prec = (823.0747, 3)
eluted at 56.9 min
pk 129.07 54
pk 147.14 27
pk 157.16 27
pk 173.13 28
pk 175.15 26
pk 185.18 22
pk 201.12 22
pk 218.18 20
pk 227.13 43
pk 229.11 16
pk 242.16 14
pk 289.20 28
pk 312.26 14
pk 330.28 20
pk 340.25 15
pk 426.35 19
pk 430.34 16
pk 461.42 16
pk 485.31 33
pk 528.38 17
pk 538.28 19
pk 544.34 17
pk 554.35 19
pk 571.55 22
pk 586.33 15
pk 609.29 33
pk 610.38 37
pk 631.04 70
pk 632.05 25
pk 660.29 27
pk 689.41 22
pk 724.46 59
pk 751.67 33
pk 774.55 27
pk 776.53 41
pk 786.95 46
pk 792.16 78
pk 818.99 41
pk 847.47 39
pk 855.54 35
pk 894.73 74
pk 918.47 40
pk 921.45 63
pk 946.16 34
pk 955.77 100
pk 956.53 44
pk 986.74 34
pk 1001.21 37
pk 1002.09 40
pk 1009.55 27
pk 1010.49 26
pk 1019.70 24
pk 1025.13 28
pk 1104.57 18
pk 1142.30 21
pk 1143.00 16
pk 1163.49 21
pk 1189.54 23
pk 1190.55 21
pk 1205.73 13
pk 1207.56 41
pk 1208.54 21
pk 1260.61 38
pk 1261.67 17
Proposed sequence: LADTLNHEDPTPEIFDDIQRK
P(correct): 99%
Modified residues: none
Formula: C107H167N29O38
Calculated mass: 2466.2027 Da
Precursor mass error: -0.2 ppm
Explained intensity: 32%
Source protein: Sorting nexin-13 (SNX13, Q9Y5W8)
Protein positions: 468-488
Taxon: Homo sapiens
Ion assignments:
mz,ion
129.07,y1-H2O
147.14,y1
157.16,a2
185.18,b2
330.28,y5++
461.42,y7++
544.34,y4
610.38,b6-H2O
631.04,y10++
847.47,b15++
921.45,y7
1009.55,b9
1025.13,y17-H2O++
1142.30,y19++
1163.49,y9
1189.54,b11-H2O
1190.55,b11-H2O M+1
1207.56,b11
1208.54,b11 M+1
1260.61,y10
1261.67,y10 M+1

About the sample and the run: Organism(s): Homo sapiens. Sample conditions: strain: HEK; material: cell lysate; extract: GFP-Trap immunoprecipitation, on-bead trypsin/LysC digest; time: 2 days after transfection. The peptides result from digestion with trypsin. Mass spectrometer Orbitrap Fusion, fragmentation HCD. MS2 resolution: low (0.5 m/z tolerance).